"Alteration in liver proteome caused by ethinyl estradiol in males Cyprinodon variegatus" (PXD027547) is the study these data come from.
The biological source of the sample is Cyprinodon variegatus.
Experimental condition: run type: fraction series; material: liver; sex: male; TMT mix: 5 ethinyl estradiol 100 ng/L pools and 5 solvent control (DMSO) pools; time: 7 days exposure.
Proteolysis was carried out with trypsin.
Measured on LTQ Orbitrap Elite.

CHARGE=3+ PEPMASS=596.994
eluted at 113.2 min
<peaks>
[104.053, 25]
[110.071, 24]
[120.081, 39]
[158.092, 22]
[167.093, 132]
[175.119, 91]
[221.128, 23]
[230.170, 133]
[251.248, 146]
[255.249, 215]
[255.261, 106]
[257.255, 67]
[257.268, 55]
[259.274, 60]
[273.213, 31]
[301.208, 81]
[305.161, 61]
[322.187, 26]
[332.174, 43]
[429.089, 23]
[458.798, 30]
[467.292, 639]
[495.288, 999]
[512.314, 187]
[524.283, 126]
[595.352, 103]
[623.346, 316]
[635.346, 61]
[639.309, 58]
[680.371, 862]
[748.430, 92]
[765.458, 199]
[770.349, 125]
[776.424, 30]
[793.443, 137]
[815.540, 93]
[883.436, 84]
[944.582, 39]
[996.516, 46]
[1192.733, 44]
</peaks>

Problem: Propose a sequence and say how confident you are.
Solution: [TMT6plex]-AH[Carbamidomethyl]QGLLLMDTTFR
ID confidence: 0.90

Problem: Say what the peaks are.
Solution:
m/z 104.05: Imm-M
m/z 110.07: Imm-H
m/z 120.08: Imm-F
m/z 158.09: y_1-NH3
m/z 175.12: y_1
m/z 230.17: tag ion
m/z 273.21: a_1
m/z 301.21: b_1
m/z 305.16: y_2-NH3
m/z 322.19: y_2
m/z 332.17: b_4-NH3²⁺
m/z 467.29: a_2
m/z 495.29: b_2
m/z 524.28: y_4
m/z 595.35: a_3
m/z 623.35: b_3
m/z 639.31: y_5
m/z 680.37: b_4
m/z 770.35: y_6
m/z 776.42: b_5-NH3
m/z 883.44: y_7
m/z 996.52: y_8

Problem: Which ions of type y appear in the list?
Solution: y1, y2, y4, y5, y6, y7 and y8.

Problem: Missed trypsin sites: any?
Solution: It has none.

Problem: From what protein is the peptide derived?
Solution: Pyruvate carboxylase (A0A3Q2FYH2), residues 560 to 572 (not unique: other genes encoding it, 1).

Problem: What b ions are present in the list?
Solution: b1, b2, b3 and b4.